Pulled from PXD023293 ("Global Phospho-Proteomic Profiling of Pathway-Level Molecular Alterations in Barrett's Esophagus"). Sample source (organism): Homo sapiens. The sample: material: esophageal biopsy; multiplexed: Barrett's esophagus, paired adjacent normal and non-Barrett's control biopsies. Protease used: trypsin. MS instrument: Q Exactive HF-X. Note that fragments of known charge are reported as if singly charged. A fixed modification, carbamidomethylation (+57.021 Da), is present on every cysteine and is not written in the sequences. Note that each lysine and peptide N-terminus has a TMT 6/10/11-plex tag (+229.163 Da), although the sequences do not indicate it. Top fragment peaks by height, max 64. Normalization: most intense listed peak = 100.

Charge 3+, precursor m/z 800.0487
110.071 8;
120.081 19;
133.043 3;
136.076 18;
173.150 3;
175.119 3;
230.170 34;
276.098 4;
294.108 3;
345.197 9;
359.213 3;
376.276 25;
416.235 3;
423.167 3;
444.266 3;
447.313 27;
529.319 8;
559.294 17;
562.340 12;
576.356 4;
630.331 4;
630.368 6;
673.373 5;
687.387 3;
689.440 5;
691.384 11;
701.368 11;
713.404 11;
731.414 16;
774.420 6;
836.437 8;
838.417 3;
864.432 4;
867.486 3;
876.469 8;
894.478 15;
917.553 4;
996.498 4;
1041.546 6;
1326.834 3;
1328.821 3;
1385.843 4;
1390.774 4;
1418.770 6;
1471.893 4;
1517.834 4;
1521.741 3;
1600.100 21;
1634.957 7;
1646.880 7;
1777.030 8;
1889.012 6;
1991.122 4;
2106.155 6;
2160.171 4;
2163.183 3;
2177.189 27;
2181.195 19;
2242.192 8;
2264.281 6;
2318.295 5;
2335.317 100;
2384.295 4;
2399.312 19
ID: EGITTYFSGNCTM(ox)EDAK (confidence 99%)
Modified residues: oxidation on M13; Formula: C96[13C]8H162N22[15N]2O36S2; Matched intensity: 38%; Bond coverage: 12 of 16; From protein: Dipeptidyl peptidase 3 (DPP3, Q9NY33); Residues: 166-182; Species: Homo sapiens; Order not shown by the fragments: S8-T12
Labelled peaks:
110.071 8 <none>;
120.081 19 <immonium F>;
133.043 3 <immonium C(cam)>;
136.076 18 <immonium Y>;
173.150 3 <none>;
175.119 3 <none>;
230.170 34 <intact tag>;
276.098 4 <none>;
294.108 3 <none>;
345.197 9 <none>;
359.213 3 <b1>;
376.276 25 <y1>;
416.235 3 <b2>;
423.167 3 <none>;
444.266 3 <none>;
447.313 27 <y2>;
529.319 8 <b3>;
559.294 17 <none>;
562.340 12 <y3>;
576.356 4 <none>;
630.331 4 <none>;
630.368 6 <b4>;
673.373 5 <y4-H2O>;
687.387 3 <none>;
689.440 5 <none>;
691.384 11 <y4>;
701.368 11 <none>;
713.404 11 <b5-H2O>;
731.414 16 <b5>;
774.420 6 <y5-CH4SO>;
836.437 8 <none>;
838.417 3 <y5>;
864.432 4 <none>;
867.486 3 <none>;
876.469 8 <b6-H2O>;
894.478 15 <b6>;
917.553 4 <none>;
996.498 4 <none>;
1041.546 6 <b7>;
1326.834 3 <none>;
1328.821 3 <none>;
1385.843 4 <none>;
1390.774 4 <none>;
1418.770 6 <none>;
1471.893 4 <none>;
1517.834 4 <none>;
1521.741 3 <none>;
1600.100 21 <none>;
1634.957 7 <none>;
1646.880 7 <none>;
1777.030 8 <none>;
1889.012 6 <none>;
1991.122 4 <none>;
2106.155 6 <none>;
2160.171 4 <none>;
2163.183 3 <none>;
2177.189 27 <none>;
2181.195 19 <none>;
2242.192 8 <none>;
2264.281 6 <none>;
2318.295 5 <none>;
2335.317 100 <none>;
2384.295 4 <none>;
2399.312 19 <none>